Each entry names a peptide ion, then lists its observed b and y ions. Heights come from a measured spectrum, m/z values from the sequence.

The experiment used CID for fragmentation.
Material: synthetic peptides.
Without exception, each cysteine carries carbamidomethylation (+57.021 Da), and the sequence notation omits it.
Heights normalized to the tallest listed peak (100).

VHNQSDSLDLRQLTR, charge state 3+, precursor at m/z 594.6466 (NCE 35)
175.119 <1> y1
176.092 <1> b3 2+
195.129 <1> y3 2+
237.135 <10> b2
240.122 <1> b4 2+
259.158 <1> y4 2+
276.167 <1> y2
337.209 <1> y5 2+
341.151 <1> b6 2+
351.178 <2> b3
384.667 <1> b7 2+
389.251 <1> y3
393.751 <38> y6 2+
441.209 <2> b8 2+
451.264 <2> y7 2+
479.236 <1> b4
507.806 <1> y8 2+
517.309 <3> y4
551.322 <18> y9 2+
555.265 <1> b10 2+
566.268 <7> b5
608.836 <3> y10 2+
633.315 <1> b11 2+
652.352 <7> y11 2+
673.410 <1> y5
681.295 <4> b6
697.345 <4> b12 2+
716.381 <6> y12 2+
753.887 <14> b13 2+
768.327 <2> b7
773.403 <100> y13 2+
786.494 <3> y6
804.410 <2> b14 2+
841.932 <3> y14 2+
881.411 <1> b8
901.521 <1> y7
996.438 <9> b9
1014.605 <1> y8
1101.637 <1> y9
1506.766 <1> b13

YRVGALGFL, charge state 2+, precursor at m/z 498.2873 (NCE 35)
274.153 <1> b5 2+
279.170 <15> y2
320.172 <19> b2
330.695 <1> b6 2+
336.192 <14> y3
359.206 <1> b7 2+
419.240 <59> b3
432.740 <100> b8 2+
449.276 <12> y4
476.262 <2> b4
520.313 <1> y5
547.299 <15> b5
577.334 <3> y6
660.383 <35> b6
676.403 <23> y7
717.404 <21> b7
832.504 <1> y8
864.473 <47> b8

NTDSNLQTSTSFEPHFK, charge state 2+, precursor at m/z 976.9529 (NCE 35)
294.181 <6> y2
331.125 <1> b3
418.157 <5> b4
431.240 <8> y3
528.293 <58> y4
532.200 <7> b5
540.261 <2> y9 2+
645.284 <29> b6
657.336 <19> y5
711.357 <5> y12 2+
768.378 <17> y13 2+
773.342 <11> b7
804.404 <43> y6
811.894 <22> y14 2+
830.366 <11> b15 2+
869.408 <18> y15 2+
874.390 <99> b8
891.436 <39> y7
903.900 <16> b16 2+
919.931 <14> y16 2+
961.422 <7> b9
992.484 <21> y8
1062.470 <10> b10
1079.516 <78> y9
1149.502 <100> b11
1180.563 <68> y10
1296.570 <4> b12
1308.622 <66> y11
1421.706 <11> y12
1425.613 <21> b13
1522.666 <3> b14
1535.749 <7> y13
1622.781 <4> y14
1659.724 <13> b15
1737.808 <1> y15
1806.793 <4> b16

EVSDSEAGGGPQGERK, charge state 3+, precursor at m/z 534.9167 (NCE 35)
216.632 <1> y3 2+
229.118 <2> b2
245.143 <3> y4 2+
303.214 <1> y2
309.172 <1> y5 2+
316.150 <1> b3
357.698 <1> y6 2+
386.209 <6> y7 2+
414.720 <7> y8 2+
431.177 <1> b4
432.257 <1> y3
443.230 <55> y9 2+
478.749 <49> y10 2+
489.278 <1> y4
518.209 <2> b5
543.270 <52> y11 2+
586.786 <97> y12 2+
617.337 <1> y5
644.300 <30> y13 2+
647.252 <1> b6
687.816 <100> y14 2+
714.389 <1> y6
718.289 <1> b7
737.350 <2> y15 2+
832.332 <1> b9
986.406 <1> b11
1114.465 <1> b12

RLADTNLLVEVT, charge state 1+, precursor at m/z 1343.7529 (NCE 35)
456.257 <45> b4
557.304 <2> b5
560.329 <1> y5
671.347 <5> b6
673.413 <1> y6
784.431 <3> b7
787.456 <1> y7
888.504 <1> y8
897.515 <8> b8
996.584 <11> b9
1074.568 <1> y10
1125.626 <100> b10
1187.652 <1> y11
1224.695 <50> b11

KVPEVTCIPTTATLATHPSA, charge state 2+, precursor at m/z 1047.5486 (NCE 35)
325.223 <1> b3
411.199 <2> y4
454.266 <1> b4
485.254 <1> y10 2+
512.246 <4> y5
553.334 <3> b5
563.302 <1> b10 2+
583.283 <7> y6
584.304 <1> y12 2+
649.345 <1> b12 2+
654.382 <3> b6
696.367 <2> y7
720.861 <1> y14 2+
756.411 <2> b14 2+
771.385 <2> y15 2+
791.929 <2> b15 2+
797.415 <13> y8
814.413 <3> b7
842.453 <4> b16 2+
868.452 <6> y9
885.441 <1> y17 2+
910.982 <31> b17 2+
927.497 <35> b8
933.967 <67> y18 2+
959.509 <6> b18 2+
969.500 <3> y10
983.501 <21> y19 2+
1003.025 <14> b19 2+
1024.550 <4> b9
1070.548 <4> y11
1125.597 <3> b10
1167.600 <100> y12
1226.645 <2> b11
1280.684 <11> y13
1297.682 <3> b12
1398.730 <2> b13
1440.715 <9> y14
1511.814 <5> b14
1541.763 <16> y15
1582.851 <7> b15
1640.831 <5> y16
1683.899 <9> b16
1769.874 <1> y17
1820.958 <4> b17
1866.927 <3> y18

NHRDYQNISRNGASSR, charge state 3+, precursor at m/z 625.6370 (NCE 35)
175.095 <1> y3 2+
175.119 <1> y1
239.124 <1> y5 2+
252.109 <5> b2
262.122 <1> b4 2+
262.151 <1> y2
296.146 <1> y6 2+
343.654 <1> b5 2+
349.183 <3> y3
374.196 <3> y7 2+
407.683 <6> b6 2+
408.210 <6> b3
417.712 <2> y8 2+
420.220 <2> y4
464.705 <18> b7 2+
474.254 <3> y9 2+
477.242 <9> y5
521.247 <6> b8 2+
523.237 <32> b4
531.276 <4> y10 2+
564.763 <2> b9 2+
591.284 <21> y6
595.305 <8> y11 2+
642.813 <3> b10 2+
676.837 <100> y12 2+
686.300 <5> b5
699.835 <4> b11 2+
728.345 <3> b12 2+
734.350 <39> y13 2+
747.386 <1> y7
763.864 <7> b13 2+
807.380 <6> b14 2+
812.401 <1> y14 2+
814.359 <4> b6
834.418 <2> y8
850.896 <13> b15 2+
880.930 <1> y15 2+
928.402 <5> b7
947.502 <1> y9
1041.486 <2> b8
1061.545 <1> y10
1128.518 <1> b9
1189.603 <1> y11
1467.693 <1> y13

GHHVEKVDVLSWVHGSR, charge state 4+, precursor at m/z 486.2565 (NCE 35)
144.410 <1> b4 3+
160.090 <1> y3 2+
175.119 <8> y1
187.424 <10> b5 3+
195.088 <53> b2
216.111 <1> b4 2+
228.619 <36> y4 2+
230.122 <9> b6 3+
262.151 <7> y2
263.145 <4> b7 3+
278.154 <7> y5 2+
301.487 <7> b8 3+
314.503 <30> y8 3+
319.172 <44> y3
332.147 <10> b3
334.510 <1> b9 3+
344.680 <11> b6 2+
371.193 <11> y6 2+
372.205 <4> b10 3+
394.214 <36> b7 2+
401.216 <20> b11 3+
414.709 <45> y7 2+
418.891 <11> y11 3+
431.215 <12> b4
451.728 <28> b8 2+
456.231 <76> y4
461.589 <29> y12 3+
463.242 <19> b12 3+
471.251 <44> y8 2+
496.265 <4> b13 3+
501.262 <17> b9 2+
504.604 <10> y13 3+
520.785 <43> y9 2+
537.626 <42> y14 3+
555.300 <18> y5
557.804 <14> b10 2+
560.258 <16> b5
560.958 <10> b15 3+
578.299 <100> y10 2+
601.320 <7> b11 2+
627.833 <27> y11 2+
628.999 <31> y16 3+
688.353 <23> b6
691.881 <5> y12 2+
694.359 <15> b12 2+
741.379 <8> y6
743.894 <16> b13 2+
756.402 <18> y13 2+
787.421 <6> b7
805.936 <6> y14 2+
812.423 <1> b14 2+
828.411 <15> y7
874.466 <1> y15 2+
941.495 <6> y8
1001.516 <1> b9
1040.564 <2> y9
1155.591 <1> y10
1201.632 <1> b11

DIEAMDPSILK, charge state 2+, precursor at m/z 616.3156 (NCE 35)
229.118 <29> b2
260.197 <11> y2
358.161 <32> b3
373.281 <2> y3
402.220 <3> y7 2+
429.198 <70> b4
437.739 <1> y8 2+
460.313 <3> y4
502.260 <46> y9 2+
557.366 <68> y5
560.238 <44> b5
672.393 <93> y6
675.265 <35> b6
772.318 <1> b7
803.433 <88> y7
859.350 <3> b8
874.470 <93> y8
972.434 <17> b9
1003.513 <100> y9
1085.518 <17> b10

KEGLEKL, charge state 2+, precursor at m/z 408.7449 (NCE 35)
132.102 <15> y1
258.145 <14> b2
260.197 <25> y2
279.150 <1> b5 2+
280.176 <1> y5 2+
315.166 <1> b3
343.198 <1> b6 2+
344.697 <1> y6 2+
389.239 <8> y3
428.250 <12> b4
502.324 <2> y4
557.293 <66> b5
559.345 <60> y5
685.388 <60> b6
688.388 <100> y6

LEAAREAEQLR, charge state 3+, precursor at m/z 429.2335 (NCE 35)
144.605 <1> y2 2+
175.119 <1> y1
243.134 <20> b2
271.158 <1> b5 2+
273.156 <1> y4 2+
288.203 <1> y2
308.674 <1> y5 2+
314.171 <2> b3
335.680 <1> b6 2+
371.198 <1> b7 2+
373.196 <1> y6 2+
385.208 <1> b4
416.262 <2> y3
451.246 <1> y7 2+
486.765 <8> y8 2+
499.749 <1> b9 2+
522.283 <100> y9 2+
541.309 <1> b5
545.304 <2> y4
556.291 <1> b10 2+
586.805 <27> y10 2+
616.341 <1> y5
670.352 <1> b6
741.389 <1> b7
745.384 <1> y6
998.490 <1> b9